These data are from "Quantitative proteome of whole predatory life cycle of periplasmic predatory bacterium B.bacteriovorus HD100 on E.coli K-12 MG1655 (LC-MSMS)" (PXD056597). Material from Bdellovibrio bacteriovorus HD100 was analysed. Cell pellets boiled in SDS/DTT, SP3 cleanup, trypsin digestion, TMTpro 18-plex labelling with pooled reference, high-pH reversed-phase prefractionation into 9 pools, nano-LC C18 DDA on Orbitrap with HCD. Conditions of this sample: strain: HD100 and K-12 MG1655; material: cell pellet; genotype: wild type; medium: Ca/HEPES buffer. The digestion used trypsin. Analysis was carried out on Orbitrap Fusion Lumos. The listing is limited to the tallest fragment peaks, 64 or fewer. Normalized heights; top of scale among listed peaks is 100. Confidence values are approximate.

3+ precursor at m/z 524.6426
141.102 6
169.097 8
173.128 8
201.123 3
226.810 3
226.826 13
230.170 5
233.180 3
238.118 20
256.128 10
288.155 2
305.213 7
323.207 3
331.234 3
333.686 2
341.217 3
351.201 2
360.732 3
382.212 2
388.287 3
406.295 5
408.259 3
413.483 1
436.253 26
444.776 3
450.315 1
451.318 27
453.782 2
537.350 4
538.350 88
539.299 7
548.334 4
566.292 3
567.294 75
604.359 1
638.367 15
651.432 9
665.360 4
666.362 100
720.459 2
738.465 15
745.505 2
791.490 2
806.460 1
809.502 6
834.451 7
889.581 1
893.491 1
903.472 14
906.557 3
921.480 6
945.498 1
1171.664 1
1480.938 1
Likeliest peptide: [+304.2071]-MMVPASISK[+304.2071]
Conf.: 99%
PTMs: a TMTpro tag on the N-terminus and a TMTpro tag on K9
Theoretical neutral mass: 1570.9072 Da
Mass error: -0.8 ppm
Backbone bonds with an ion: 8 of 8
Precursor neutral mass: 1570.906 Da
Order not shown by the fragments: none
Interpreted peaks:
141.102 6 internal-PA-28
169.097 8 internal-PA
173.128 8 internal-SI-28
201.123 3 internal-SI
226.810 3 unassigned
226.826 13 unassigned
230.170 5 unassigned
233.180 3 unassigned
238.118 20 internal-PAS-18
256.128 10 internal-PAS
288.155 2 internal-SIS
305.213 7 tag ion
323.207 3 unassigned
331.234 3 unassigned
333.686 2 unassigned
341.217 3 unassigned
351.201 2 unassigned
360.732 3 y4-18^2
382.212 2 unassigned
388.287 3 unassigned
406.295 5 unassigned
408.259 3 a1
413.483 1 unassigned
436.253 26 b1
444.776 3 y6-18^2
450.315 1 unassigned
451.318 27 y1
453.782 2 y6^2
537.350 4 unassigned
538.350 88 y2
539.299 7 a2
548.334 4 unassigned
566.292 3 unassigned
567.294 75 b2
604.359 1 unassigned
638.367 15 a3
651.432 9 y3
665.360 4 unassigned
666.362 100 b3
720.459 2 y4-18
738.465 15 y4
745.505 2 unassigned
791.490 2 y5-18
806.460 1 a5
809.502 6 y5
834.451 7 b5
889.581 1 unassigned
893.491 1 a6
903.472 14 b6-18
906.557 3 y6
921.480 6 b6
945.498 1 unassigned
1171.664 1 unassigned
1480.938 1 unassigned